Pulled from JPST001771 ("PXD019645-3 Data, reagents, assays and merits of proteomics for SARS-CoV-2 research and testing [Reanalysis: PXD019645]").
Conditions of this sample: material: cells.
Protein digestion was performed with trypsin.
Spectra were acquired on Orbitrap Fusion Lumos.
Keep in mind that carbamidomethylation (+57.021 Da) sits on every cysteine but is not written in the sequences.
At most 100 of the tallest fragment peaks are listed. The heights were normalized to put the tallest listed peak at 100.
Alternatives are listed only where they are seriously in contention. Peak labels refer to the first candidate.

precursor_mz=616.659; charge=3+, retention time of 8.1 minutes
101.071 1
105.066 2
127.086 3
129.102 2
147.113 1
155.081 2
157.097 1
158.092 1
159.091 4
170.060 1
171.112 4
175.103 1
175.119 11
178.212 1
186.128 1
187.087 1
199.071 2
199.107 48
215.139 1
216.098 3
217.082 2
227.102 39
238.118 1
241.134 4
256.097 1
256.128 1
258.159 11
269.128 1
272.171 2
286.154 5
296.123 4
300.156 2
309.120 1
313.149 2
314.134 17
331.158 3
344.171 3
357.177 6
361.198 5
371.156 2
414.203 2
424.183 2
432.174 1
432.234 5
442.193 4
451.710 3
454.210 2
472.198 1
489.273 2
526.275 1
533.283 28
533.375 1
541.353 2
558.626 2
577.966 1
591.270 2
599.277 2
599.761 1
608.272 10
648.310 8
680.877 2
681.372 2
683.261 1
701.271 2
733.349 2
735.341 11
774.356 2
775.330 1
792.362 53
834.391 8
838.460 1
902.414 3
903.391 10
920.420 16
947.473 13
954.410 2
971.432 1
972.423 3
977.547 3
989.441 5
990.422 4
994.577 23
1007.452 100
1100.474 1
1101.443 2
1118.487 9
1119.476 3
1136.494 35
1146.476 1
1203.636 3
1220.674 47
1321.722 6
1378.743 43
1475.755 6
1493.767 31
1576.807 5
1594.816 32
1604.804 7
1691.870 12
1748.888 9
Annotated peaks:
101.071: Q immonium
129.102: a2
157.097: b2
158.092: y1-17
175.119: y1
238.118: internal GPT-18
256.128: internal GPT
272.171: y2
296.123: internal PTD-18
314.134: internal PTD
357.177: internal QVE
371.156: internal GPTD
541.353: y4
977.547: y8-17
994.577: y8
1203.636: y10-17
1220.674: y10
1321.722: y11
1378.743: y12
1475.755: y13-18
1493.767: y13
1576.807: b15
1594.816: y14
1691.870: y15
1748.888: y16
Top candidate: VGPTDGTPEPQVELRPR
Estimated confidence: 99%
Molecular formula: C79H130N24O27
Calculated mass: 1846.9537 Da
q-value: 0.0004